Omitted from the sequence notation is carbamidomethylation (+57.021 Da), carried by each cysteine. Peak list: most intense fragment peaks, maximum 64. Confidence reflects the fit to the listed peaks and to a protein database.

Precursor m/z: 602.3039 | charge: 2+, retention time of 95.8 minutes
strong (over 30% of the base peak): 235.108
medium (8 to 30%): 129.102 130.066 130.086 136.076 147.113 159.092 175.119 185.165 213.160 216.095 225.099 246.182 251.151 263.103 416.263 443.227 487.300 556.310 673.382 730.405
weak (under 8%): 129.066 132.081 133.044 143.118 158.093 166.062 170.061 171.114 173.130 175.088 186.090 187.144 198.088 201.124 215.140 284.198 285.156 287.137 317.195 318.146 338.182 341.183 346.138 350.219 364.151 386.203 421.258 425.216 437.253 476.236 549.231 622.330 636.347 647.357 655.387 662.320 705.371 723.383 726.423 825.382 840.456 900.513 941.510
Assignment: DFTNAVIHSLS (prob. 0.99)
Precursor mass error: +0.1 ppm
Intensity explained: 37%
Bond coverage: 6 of 10
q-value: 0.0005
Neutral mass: 1202.593 Da
Fragment matches: 235.108 = a2; 443.227 = y4; 263.103 = b2; 556.310 = y5; 338.182 = int(IHS); 287.137 = int(TNA); 425.216 = y4-H2O; 201.124 = y2-H2O; 726.423 = y7; 941.510 = y9; 549.231 = b5; 346.138 = b3-H2O; 350.219 = int(VIH); 364.151 = b3; 840.456 = y8; 285.156 = int(NAV); 386.203 = int(TNAV); 437.253 = int(VIHS); 421.258 = int(AVIH)
Apparently also in the isolation window: LVAVTGCDSGLGWAVAAR/3 at m/z 601.65, with 175.119 = y1; 213.160 = b2; 284.198 = b3; 317.195 = y3; 416.263 = y4; 487.300 = y5; 673.382 = y6; 730.405 = y7; 900.513 = y9

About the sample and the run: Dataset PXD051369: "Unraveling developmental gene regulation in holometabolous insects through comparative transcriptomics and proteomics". Taxon: Bombyx mori. Conditions of this sample: material: whole animal; time: egg, freshly laid (white); stage: egg. The proteins had been digested by trypsin. Fragmentation: HCD; instrument: Orbitrap Exploris 480.